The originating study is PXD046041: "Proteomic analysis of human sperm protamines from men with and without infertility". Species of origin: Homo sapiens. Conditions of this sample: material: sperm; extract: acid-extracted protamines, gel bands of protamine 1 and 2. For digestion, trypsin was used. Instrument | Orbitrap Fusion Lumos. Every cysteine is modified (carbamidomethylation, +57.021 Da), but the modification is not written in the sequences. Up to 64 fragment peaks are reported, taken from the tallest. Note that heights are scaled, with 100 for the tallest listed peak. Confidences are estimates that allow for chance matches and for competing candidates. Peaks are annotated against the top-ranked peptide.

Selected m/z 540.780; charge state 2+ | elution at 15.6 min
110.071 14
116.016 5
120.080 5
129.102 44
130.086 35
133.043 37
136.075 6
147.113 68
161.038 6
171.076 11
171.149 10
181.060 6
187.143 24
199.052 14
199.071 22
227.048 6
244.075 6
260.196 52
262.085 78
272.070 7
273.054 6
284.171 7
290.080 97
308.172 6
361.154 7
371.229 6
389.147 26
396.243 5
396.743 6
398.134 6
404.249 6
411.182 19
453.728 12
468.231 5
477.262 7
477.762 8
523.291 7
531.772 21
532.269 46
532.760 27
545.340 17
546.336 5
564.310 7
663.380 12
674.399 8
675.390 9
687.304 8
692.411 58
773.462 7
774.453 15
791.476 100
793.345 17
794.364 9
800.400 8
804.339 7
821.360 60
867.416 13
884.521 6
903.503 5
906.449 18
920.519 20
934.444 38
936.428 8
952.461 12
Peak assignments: y1 +K 147.113; y2 +L 260.196; y4 +RE 545.340; y5 +F 692.411; y6 +V 791.476; y6²⁺ 396.243; y7 +E 920.519; b2 +CE 290.080; b3 +V 389.147; b6 +FRE 821.360; b6²⁺ 411.182; b7 +L 934.444; y1-H2O 129.102; y1-NH3 130.086; y3-H2O 371.229; y5-H2O 674.399; y6-H2O 773.462; y6-NH3 774.453; b2-H2O 272.070; b6-NH3 804.339; a1 133.043; a2 262.085; a3 361.154; a7 906.449; p-H2O²⁺ 531.772; p-NH3²⁺ 532.269; immonium F 120.080
Leading candidate: CEVFRELK
Est. probability: 99%
PTMs: only the fixed ones | Molecular formula: C47H77N13O14S | Monoisotopic mass: 1079.5434 Da | Share of listed intensity explained: 72% | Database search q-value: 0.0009 | Species: Bos taurus | Residues whose order the peaks leave open: R5-E6